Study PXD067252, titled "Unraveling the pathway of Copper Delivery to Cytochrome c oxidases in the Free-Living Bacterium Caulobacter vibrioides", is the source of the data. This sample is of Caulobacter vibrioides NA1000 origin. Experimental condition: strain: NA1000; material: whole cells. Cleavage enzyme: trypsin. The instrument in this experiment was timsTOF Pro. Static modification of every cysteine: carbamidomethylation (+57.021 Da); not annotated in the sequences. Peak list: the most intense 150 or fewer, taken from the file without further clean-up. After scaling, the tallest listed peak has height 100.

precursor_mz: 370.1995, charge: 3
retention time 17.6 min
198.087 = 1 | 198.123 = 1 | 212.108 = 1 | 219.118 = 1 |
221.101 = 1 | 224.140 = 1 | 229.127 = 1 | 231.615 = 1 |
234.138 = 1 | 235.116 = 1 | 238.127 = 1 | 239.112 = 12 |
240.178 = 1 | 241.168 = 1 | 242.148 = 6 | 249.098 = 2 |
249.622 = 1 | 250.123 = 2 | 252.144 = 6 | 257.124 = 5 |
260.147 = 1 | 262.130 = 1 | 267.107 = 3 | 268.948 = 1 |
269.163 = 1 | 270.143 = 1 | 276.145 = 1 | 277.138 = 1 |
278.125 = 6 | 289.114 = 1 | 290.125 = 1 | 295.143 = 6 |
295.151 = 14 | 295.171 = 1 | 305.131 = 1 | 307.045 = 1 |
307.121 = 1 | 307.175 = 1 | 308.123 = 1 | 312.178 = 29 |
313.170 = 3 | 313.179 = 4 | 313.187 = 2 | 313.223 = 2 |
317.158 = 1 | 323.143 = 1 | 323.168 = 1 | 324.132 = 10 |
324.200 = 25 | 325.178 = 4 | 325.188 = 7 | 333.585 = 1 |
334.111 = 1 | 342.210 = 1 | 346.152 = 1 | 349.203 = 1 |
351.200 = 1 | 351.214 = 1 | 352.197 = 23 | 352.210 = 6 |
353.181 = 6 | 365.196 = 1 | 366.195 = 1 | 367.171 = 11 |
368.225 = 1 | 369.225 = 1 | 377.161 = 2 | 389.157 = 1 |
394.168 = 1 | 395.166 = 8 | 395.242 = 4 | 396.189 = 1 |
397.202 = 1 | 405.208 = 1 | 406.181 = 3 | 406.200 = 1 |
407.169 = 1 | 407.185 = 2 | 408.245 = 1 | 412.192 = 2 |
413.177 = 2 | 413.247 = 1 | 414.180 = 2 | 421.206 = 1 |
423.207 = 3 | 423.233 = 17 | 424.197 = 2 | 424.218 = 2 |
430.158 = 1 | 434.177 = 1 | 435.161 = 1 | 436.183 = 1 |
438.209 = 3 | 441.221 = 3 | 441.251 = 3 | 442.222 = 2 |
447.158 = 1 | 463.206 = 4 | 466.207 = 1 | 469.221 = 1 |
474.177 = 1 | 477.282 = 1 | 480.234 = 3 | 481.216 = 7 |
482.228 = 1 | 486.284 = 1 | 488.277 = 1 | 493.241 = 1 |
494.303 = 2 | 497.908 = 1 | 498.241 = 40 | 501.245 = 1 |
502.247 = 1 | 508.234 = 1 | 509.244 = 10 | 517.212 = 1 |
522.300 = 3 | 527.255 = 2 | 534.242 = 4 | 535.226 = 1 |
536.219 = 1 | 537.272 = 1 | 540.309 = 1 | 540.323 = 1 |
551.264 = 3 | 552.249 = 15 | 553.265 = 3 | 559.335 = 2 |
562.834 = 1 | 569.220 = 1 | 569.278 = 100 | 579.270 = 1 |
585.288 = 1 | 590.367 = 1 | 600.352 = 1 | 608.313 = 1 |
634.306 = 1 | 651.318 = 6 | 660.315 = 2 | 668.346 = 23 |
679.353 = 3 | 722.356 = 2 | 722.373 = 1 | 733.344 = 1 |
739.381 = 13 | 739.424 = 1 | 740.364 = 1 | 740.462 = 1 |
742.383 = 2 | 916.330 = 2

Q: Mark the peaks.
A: 312.178 is y2, 441.221 is y3, 498.241 is y4, 249.622 is y4 2+, 569.278 is y5, 668.346 is y6, 739.381 is y7, 257.124 is b3, 540.309 is b6, 295.151 is y2-NH3, 423.207 is y3-H2O, 424.197 is y3-NH3, 212.108 is y3-H2O 2+, 480.234 is y4-H2O, 481.216 is y4-NH3, 551.264 is y5-H2O, 552.249 is y5-NH3, 651.318 is y6-NH3, 722.356 is y7-NH3, 239.112 is b3-H2O, 352.197 is b4-H2O, 353.181 is b4-NH3, 423.233 is b5-H2O, 424.218 is b5-NH3, 522.300 is b6-H2O, 229.127 is a3, 242.148 is internal AGL, 249.098 is internal EH-H2O, 267.107 is internal EH, 313.187 is internal AGLA, 324.132 is internal GEH, 395.166 is internal AGEH, 313.179 is y2 iso1, 442.222 is y3 iso1

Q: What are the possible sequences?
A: QAGLAVAGEHR
P(correct): 99%